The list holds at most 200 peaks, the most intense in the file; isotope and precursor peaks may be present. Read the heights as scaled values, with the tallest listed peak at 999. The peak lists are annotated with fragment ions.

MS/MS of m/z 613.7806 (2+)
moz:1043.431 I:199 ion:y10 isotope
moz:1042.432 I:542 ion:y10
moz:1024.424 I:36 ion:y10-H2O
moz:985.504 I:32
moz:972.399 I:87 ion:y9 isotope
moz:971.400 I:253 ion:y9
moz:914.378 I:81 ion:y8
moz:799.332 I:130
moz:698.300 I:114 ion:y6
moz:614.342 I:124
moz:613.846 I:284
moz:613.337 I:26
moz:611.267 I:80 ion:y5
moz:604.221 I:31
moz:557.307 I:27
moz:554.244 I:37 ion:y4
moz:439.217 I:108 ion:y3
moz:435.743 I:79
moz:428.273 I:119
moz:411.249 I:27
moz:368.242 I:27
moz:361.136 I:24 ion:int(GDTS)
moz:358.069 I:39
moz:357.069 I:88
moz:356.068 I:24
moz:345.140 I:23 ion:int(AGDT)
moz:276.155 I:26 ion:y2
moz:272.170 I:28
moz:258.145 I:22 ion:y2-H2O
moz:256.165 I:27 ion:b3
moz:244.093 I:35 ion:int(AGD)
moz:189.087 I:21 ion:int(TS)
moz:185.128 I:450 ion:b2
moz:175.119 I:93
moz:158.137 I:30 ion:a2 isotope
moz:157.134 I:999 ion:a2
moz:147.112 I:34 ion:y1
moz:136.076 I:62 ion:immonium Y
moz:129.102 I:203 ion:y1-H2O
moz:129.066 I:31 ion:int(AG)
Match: AIAGDTSGDYEK, probability 0.99
Mods: none
Molecular formula: C51H79N13O22
Calculated monoisotopic mass: 1225.5463 Da
Share of listed intensity explained: 75%
Protein: Annexin (AN35, A0A3Q7G528)
Neutral mass: 1225.547 Da

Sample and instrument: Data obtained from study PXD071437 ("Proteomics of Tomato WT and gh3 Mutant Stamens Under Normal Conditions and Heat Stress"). This sample is of Solanum lycopersicum origin. Experimental condition: strain: Micro-Tom; material: stamens from 10 mm floral buds. The peptides result from digestion with trypsin. The instrument used was Q Exactive.